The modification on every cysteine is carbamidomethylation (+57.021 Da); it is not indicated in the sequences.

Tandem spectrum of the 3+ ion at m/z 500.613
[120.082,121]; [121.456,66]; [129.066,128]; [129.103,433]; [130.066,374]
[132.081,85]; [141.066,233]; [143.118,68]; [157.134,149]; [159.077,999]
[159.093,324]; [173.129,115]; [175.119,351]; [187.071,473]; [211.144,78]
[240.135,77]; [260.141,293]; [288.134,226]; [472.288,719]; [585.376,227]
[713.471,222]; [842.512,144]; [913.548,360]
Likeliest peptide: DAITWAEKLPSIR (prob. 99%)
Elemental formula: C68H110N18O20; Intensity explained: 70%; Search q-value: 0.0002; Measured neutral mass: 1498.817 Da; Stretches of unproven order: D1-A2, I3-W5, P10-I12
Marked peaks:
ion	m/z
a2	159.077
y4	472.288
b2	187.071
y8	913.548
y1	175.119
imm. W	159.093
internal TW-CO	260.141
y5	585.376
internal TW	288.134
y6	713.471
y7	842.512
internal LP	211.144

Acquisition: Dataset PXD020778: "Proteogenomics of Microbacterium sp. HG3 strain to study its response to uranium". Source organism: Microbacterium sp. The sample: strain: HG3. Protein cleavage by trypsin. Spectra from Q Exactive HF.